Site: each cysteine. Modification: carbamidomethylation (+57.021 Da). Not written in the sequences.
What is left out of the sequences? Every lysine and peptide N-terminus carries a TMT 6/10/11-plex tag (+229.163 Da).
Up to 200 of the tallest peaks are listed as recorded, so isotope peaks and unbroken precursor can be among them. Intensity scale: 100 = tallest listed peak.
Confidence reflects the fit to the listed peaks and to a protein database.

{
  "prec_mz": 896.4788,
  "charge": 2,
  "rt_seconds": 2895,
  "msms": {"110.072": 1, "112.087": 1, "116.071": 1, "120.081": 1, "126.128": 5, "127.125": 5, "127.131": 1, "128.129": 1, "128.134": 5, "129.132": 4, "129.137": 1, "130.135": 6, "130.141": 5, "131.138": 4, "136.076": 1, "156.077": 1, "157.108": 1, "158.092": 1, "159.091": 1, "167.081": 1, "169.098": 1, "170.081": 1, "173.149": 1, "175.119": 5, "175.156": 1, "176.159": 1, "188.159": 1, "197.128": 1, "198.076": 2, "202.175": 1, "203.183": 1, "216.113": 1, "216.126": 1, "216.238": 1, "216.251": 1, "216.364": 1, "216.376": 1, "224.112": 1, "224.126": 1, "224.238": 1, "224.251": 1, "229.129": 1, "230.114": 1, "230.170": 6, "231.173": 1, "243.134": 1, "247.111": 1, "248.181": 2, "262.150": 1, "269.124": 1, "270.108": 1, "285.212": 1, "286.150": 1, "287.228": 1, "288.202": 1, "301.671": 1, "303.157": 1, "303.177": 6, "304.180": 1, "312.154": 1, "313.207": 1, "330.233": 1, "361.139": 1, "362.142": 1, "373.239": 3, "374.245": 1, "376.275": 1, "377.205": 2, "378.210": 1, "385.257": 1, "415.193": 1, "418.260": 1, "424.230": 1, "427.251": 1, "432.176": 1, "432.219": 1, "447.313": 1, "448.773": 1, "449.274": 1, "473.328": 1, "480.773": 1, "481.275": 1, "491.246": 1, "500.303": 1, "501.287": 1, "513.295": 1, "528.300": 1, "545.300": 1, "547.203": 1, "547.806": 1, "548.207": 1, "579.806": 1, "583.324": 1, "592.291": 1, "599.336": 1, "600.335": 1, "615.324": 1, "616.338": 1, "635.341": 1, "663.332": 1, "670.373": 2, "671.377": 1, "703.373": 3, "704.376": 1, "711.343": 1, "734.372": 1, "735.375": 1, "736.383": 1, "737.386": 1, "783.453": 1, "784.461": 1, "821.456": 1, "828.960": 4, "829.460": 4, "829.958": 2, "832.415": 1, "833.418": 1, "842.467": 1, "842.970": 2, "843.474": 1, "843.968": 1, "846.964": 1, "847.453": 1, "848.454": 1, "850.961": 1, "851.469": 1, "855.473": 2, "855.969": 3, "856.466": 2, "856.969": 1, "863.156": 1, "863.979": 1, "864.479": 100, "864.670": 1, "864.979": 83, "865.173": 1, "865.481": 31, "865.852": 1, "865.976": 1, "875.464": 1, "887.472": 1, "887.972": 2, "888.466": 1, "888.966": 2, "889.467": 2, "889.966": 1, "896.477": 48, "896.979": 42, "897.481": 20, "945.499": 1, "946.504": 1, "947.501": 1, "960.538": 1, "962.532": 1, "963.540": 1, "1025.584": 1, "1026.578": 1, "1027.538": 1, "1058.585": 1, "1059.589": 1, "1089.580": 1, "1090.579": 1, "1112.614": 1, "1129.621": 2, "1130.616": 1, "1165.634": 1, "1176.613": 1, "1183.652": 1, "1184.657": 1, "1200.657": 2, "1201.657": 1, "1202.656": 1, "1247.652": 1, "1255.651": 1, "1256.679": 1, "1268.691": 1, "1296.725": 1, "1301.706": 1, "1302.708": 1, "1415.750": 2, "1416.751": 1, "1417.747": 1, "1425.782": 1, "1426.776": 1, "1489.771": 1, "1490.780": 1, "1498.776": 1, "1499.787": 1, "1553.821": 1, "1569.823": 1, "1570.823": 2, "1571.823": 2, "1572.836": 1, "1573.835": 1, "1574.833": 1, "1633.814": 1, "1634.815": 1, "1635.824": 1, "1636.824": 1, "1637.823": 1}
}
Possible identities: {"M[+15.9949]NTAALLESALEGAR": "99%"}
Mods: oxidation on M1; Share of listed intensity explained: 84%; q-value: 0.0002; Observed mass: 1790.943 Da
Peak assignments: 112.087 (Imm-R-NH3) | 126.128 (reporter) | 127.125 (reporter) | 127.131 (reporter) | 128.129 (reporter) | 128.134 (reporter) | 129.132 (reporter) | 129.137 (reporter) | 130.135 (reporter) | 130.141 (reporter) | 131.138 (reporter) | 157.108 (y1-H2O) | 158.092 (y1-NH3) | 175.119 (y1) | 229.129 (y2-NH3) | 230.170 (whole tag) | 231.173 (whole tag M+1) | 286.150 (y3-NH3) | 303.177 (y3) | 304.180 (y3 M+1) | 377.205 (b1) | 378.210 (b1 M+1) | 415.193 (y4-NH3) | 427.251 (b2-CH4SO) | 432.219 (y4) | 491.246 (b2) | 528.300 (b3-CH4SO) | 545.300 (y5) | 592.291 (b3) | 599.336 (b4-CH4SO) | 600.335 (b4-CH4SO M+1) | 616.338 (y6) | 635.341 (a4) | 663.332 (b4) | 670.373 (b5-CH4SO) | 671.377 (b5-CH4SO M+1) | 703.373 (y7) | 704.376 (y7 M+1) | 734.372 (b5) | 735.375 (b5 M+1) | 783.453 (b6-CH4SO) | 784.461 (b6-CH4SO M+1) | 832.415 (y8) | 833.418 (y8 M+1) | 847.453 (b6) | 848.454 (b6 M+1) | 864.479 (precursor-CH4SO 2+) | 864.979 (precursor-CH4SO 2+ M+1) | 865.481 (precursor-CH4SO 2+ M+2) | 865.976 (precursor-CH4SO 2+ M+3) | 887.472 (precursor-H2O 2+) | 887.972 (precursor-NH3 2+) | 888.466 (precursor-NH3 2+ M+1) | 888.966 (precursor-NH3 2+ M+2) | 889.467 (precursor-NH3 2+ M+3) | 896.477 (precursor 2+) | 896.979 (precursor 2+ M+1) | 897.481 (precursor 2+ M+2) | 945.499 (y9) | 946.504 (y9 M+1) | 947.501 (y9 M+2) | 960.538 (b7) | 1025.584 (b8-CH4SO) | 1058.585 (y10) | 1059.589 (y10 M+1) | 1089.580 (b8) | 1090.579 (b8 M+1) | 1112.614 (b9-CH4SO) | 1129.621 (y11) | 1130.616 (y11 M+1) | 1176.613 (b9) | 1183.652 (b10-CH4SO) | 1184.657 (b10-CH4SO M+1) | 1200.657 (y12) | 1201.657 (y12 M+1) | 1202.656 (y12 M+2) | 1247.652 (b10) | 1301.706 (y13) | 1302.708 (y13 M+1) | 1415.750 (y14) | 1416.751 (y14 M+1) | 1417.747 (y14 M+2) | 1425.782 (b12-CH4SO) | 1426.776 (b12-CH4SO M+1) | 1489.771 (b12) | 1490.780 (b12 M+1)

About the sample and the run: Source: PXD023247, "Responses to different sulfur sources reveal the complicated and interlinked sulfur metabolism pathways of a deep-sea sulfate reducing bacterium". Organism(s): Oceanidesulfovibrio marinus. Experimental condition: run type: fraction series; strain: CS1; material: cells. The peptides come from proteins digested with trypsin. Fragmentation by HCD; spectra measured on Q Exactive Plus.